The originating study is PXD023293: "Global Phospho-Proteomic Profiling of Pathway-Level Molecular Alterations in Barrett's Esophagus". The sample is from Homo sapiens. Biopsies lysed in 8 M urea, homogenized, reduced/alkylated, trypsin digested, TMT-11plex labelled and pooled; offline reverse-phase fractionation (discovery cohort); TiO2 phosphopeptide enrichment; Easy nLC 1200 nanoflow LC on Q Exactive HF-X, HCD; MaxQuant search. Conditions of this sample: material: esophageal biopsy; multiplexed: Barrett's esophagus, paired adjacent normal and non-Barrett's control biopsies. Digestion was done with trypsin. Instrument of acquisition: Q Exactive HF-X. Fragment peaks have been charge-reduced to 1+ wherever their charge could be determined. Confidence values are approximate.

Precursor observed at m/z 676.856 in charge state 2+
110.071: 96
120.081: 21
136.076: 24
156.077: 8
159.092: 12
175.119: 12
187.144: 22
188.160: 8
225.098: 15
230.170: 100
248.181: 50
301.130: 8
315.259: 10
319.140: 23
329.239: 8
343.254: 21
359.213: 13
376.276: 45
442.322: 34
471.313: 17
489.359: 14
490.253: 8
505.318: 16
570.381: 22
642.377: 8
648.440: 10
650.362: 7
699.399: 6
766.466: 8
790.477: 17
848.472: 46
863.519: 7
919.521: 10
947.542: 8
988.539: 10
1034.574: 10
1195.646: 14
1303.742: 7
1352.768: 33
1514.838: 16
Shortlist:
1. [TMT6plex]-LGAVYDVSHY | confident
Formula: C60[13C]4H94N13[15N]O18
Theoretical neutral mass: 1351.6975 Da
Backbone bonds with an ion: 6 of 9
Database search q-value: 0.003
Stretches of unproven order: G2-A3, Y5-D6, H9-Y10
Interpreted peaks:
319.140: y2 +HY
343.254: b1 +[TMT6plex]-L
471.313: b3 +GA
570.381: b4 +V
848.472: b6 +YD
947.542: b7 +V
1034.574: b8 +S
301.130: y2-H2O
315.259: a1
110.071: immonium H
136.076: immonium Y
230.170: tag ion